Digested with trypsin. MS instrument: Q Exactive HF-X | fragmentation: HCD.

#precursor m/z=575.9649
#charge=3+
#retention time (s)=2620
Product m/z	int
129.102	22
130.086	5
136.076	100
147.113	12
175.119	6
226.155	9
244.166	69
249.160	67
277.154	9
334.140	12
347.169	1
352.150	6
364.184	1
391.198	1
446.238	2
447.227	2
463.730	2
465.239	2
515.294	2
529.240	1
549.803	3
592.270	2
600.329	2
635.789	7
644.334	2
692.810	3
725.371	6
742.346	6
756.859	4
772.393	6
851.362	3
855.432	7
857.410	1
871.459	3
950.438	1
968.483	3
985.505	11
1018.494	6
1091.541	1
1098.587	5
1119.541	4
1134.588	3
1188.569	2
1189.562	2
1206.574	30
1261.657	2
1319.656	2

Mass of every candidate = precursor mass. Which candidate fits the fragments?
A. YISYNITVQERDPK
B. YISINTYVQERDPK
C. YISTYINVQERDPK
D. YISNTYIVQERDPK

It is C, YISTYINVQERDPK. In terms of matched b and y ions, the counts are 11 for A, 10 for B, 15 for C and 11 for D.

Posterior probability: 0.99
Peak identities: 129.102 -> y1-H2O | 130.086 -> y1-NH3 | 136.076 -> imm(Y) | 147.113 -> y1 | 226.155 -> y2-H2O | 244.166 -> y2 | 249.160 -> a2 | 277.154 -> b2 | 334.140 -> int STY-H2O | 352.150 -> int STY | 364.184 -> b3 | 391.198 -> int YIN | 447.227 -> b4-H2O | 465.239 -> b4 | 515.294 -> y4 | 529.240 -> int QERD | 549.803 -> y9^2 | 644.334 -> y5 | 725.371 -> y12^2 | 772.393 -> y6 | 855.432 -> b7 | 871.459 -> y7 | 968.483 -> y8-NH3 | 985.505 -> y8 | 1098.587 -> y9 | 1261.657 -> y10